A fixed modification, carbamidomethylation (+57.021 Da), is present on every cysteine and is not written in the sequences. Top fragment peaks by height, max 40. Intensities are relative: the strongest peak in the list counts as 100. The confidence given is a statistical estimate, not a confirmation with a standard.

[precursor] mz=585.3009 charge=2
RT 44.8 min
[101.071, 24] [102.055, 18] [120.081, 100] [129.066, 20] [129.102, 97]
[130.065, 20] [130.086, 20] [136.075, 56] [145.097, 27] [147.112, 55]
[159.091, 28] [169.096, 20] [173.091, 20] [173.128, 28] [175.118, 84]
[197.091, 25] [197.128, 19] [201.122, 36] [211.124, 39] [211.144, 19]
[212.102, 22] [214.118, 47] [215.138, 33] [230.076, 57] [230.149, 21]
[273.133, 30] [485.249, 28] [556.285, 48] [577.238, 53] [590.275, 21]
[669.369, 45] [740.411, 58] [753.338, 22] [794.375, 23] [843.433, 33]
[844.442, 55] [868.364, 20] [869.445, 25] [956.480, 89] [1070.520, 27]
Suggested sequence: VNSEALAFYR
Confidence: 99%
Close rivals: n/a
Mods: none | Monoisotopic mass: 1168.5877 Da | Share of listed intensity explained: 43% | Bonds covered: 8 of 9 | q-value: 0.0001 | Protein: ATP-binding cassette sub-family D member 4-like (LOC116293342, A0A6P8HLJ8) | Protein positions: 229-238 | Precursor neutral mass: 1168.587 Da | Residues the ladder does not order: F8-Y9
Explained peaks: 120.08 -> Imm-F, 956.48 -> y8+, 175.12 -> y1+, 740.41 -> y6+, 136.08 -> Imm-Y, 556.29 -> y4+, 214.12 -> b2+, 669.37 -> y5+, 485.25 -> y3+, 1070.52 -> y9+, 197.09 -> b2-NH3+, 869.45 -> y7+, 102.06 -> Imm-E

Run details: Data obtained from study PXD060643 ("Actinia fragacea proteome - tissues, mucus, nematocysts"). Derived from Actinia fragacea. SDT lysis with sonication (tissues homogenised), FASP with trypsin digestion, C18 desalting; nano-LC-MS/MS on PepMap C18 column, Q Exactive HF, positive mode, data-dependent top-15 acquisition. Sample details: material: nematocysts; extract: SDT buffer protein extract, trypsin digest. Proteins were cut into peptides with trypsin. Spectra were acquired on Q Exactive HF.